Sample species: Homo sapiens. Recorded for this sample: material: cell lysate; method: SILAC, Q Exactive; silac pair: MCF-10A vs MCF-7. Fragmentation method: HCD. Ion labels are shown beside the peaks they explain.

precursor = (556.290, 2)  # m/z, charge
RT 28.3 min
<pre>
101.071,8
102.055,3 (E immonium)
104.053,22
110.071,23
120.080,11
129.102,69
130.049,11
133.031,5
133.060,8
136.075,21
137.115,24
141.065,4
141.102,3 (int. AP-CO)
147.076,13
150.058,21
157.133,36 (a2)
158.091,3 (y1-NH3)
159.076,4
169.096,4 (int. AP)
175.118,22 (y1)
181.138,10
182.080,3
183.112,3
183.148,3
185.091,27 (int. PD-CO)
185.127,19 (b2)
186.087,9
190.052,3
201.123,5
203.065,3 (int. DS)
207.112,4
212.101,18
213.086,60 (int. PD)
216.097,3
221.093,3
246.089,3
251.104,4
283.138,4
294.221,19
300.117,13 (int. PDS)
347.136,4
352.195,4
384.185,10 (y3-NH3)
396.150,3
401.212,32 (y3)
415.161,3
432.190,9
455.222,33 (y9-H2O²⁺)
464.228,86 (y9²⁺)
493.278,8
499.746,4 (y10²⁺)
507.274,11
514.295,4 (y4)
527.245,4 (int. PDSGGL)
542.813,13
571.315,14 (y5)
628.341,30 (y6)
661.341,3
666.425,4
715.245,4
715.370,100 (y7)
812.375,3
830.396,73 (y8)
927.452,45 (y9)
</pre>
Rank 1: IAPDSGGLPER
Probability: 99%
Next best: n/a
Bonds covered: 9 of 10
From protein: Far upstream element-binding protein 1 (FUBP1, Q96AE4)
Organism: Homo sapiens
Order not shown by the fragments: P9-E10